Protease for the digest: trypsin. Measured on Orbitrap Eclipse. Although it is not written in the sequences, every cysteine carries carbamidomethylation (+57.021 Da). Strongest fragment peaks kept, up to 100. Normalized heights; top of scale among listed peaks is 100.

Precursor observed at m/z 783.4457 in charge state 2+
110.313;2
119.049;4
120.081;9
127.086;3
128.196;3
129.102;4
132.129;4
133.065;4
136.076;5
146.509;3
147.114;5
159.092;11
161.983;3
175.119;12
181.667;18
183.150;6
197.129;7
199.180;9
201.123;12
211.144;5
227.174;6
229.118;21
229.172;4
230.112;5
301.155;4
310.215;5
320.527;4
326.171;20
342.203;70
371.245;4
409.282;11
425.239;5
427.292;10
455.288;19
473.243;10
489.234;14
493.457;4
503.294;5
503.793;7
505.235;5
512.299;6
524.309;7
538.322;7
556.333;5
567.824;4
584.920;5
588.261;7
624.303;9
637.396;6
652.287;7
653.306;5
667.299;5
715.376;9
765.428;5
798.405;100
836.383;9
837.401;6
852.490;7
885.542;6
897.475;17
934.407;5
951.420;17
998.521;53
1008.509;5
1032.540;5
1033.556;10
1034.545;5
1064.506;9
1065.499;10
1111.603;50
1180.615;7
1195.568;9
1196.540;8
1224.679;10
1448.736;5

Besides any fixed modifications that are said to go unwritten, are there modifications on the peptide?
No modifications to list.

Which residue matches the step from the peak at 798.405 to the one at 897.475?
Gap of 99.070 observed, consistent with residue mass 99.068 for valine (V).

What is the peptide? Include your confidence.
{"LDLLLTVPLDYYK": "very strong, 99%"}

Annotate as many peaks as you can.
y1-H2O = 129.102, Y immonium = 136.076, y1 = 147.114, internal PL-CO = 183.150, internal VP = 197.129, internal LL-CO = 199.180, a2 = 201.123, internal PL = 211.144, internal LL = 227.174, b2 = 229.118, internal VPL = 310.215, internal PLD = 326.171, b3 = 342.203, internal VPLD = 425.239, a4 = 427.292, b4 = 455.288, y3 = 473.243, internal PLDY = 489.234, y4 = 588.261, y6 = 798.405, y7 = 897.475, y8 = 998.521, y9 = 1111.603, y10 = 1224.679

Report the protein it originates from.
Uncharacterized oxidoreductase Rv0769 (Rv0769, P9WGQ9), residues 97 to 109.

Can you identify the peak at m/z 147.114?
At m/z 147.114: y1, corresponding to the last residue (K), charge 1+.

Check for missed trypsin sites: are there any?
No.